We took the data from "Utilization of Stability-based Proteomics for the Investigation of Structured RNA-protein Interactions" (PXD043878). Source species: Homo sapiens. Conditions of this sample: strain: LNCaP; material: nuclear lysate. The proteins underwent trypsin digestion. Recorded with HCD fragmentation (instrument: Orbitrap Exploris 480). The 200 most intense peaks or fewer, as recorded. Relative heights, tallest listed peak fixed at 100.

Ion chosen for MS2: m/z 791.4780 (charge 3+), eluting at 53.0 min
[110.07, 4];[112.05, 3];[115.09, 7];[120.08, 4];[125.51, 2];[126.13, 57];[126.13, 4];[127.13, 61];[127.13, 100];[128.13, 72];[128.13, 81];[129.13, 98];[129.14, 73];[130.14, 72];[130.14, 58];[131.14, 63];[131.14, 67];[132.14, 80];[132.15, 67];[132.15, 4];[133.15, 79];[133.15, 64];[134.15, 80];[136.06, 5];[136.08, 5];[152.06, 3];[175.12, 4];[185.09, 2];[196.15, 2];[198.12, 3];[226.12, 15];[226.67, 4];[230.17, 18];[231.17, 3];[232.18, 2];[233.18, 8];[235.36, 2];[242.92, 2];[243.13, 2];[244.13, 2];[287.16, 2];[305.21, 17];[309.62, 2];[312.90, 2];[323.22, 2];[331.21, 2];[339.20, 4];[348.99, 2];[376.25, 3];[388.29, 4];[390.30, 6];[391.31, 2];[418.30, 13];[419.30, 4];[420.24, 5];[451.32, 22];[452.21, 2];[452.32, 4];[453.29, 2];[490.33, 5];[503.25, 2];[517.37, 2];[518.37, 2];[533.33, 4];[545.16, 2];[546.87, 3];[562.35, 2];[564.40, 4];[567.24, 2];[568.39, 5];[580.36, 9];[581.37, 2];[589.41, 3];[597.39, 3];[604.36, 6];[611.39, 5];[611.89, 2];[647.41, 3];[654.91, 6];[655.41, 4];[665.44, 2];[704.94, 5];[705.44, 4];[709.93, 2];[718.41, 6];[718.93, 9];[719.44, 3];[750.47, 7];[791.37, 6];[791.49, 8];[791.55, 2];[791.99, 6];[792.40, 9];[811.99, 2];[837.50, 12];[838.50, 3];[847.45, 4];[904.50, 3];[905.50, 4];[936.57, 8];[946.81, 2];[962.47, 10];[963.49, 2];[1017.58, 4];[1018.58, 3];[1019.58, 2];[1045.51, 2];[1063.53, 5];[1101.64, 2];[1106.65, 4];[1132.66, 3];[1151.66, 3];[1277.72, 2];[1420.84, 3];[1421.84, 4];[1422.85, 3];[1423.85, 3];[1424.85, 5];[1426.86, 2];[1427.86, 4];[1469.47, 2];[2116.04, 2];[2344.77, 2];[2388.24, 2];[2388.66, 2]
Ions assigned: 451.32 [y1 +K(+304.21)] | 580.36 [y2 +E] | 750.47 [y4 +GL] | 837.50 [y5 +S] | 936.57 [y6 +V] | 1151.66 [y8 +SQ] | 418.30 [b1 +(+304.21)-L] | 490.33 [b3 2+ +K(+304.21)E] | 546.87 [b4 2+ +L] | 611.39 [b5 2+ +E] | 654.91 [b6 2+ +S] | 718.93 [b7 2+ +Q] | 811.99 [b9 2+ +VS] | 562.35 [y2-H2O] | 709.93 [b7-H2O 2+] | 390.30 [a1] | 226.12 [int. VSG-H2O] | 244.13 [int. VSG] | 305.21 [intact tag] | 126.13 [reporter ion] | 126.13 [reporter ion] | 127.13 [reporter ion] | 127.13 [reporter ion] | 128.13 [reporter ion] | 128.13 [reporter ion] | 129.13 [reporter ion] | 129.14 [reporter ion] | 130.14 [reporter ion] | 130.14 [reporter ion] | 131.14 [reporter ion] | 131.14 [reporter ion] | 132.14 [reporter ion] | 132.15 [reporter ion] | 132.15 [reporter ion] | 133.15 [reporter ion] | 133.15 [reporter ion] | 134.15 [reporter ion] | 391.31 [a1 M+1] | 419.30 [b1 M+1] | 452.32 [y1 M+1] | 581.37 [y2 M+1] | 611.89 [b5 2+ M+1] | 655.41 [b6 2+ M+1] | 719.44 [b7 2+ M+1] | 838.50 [y5 M+1]
Peptide: (+304.21)-LK(+304.21)ELESQVSGLEK(+304.21)
Match confidence: near certain, 99%
Elemental formula: C87[13C]21H185N19[15N]6O32
Theoretical neutral mass: 2371.4144 Da
Intensity explained: 82%
Cleavages seen: 10 of 12
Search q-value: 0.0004
Organism: Homo sapiens
Observed mass: 2371.412 Da
Residues whose order the peaks leave open: K2-E3, G10-L11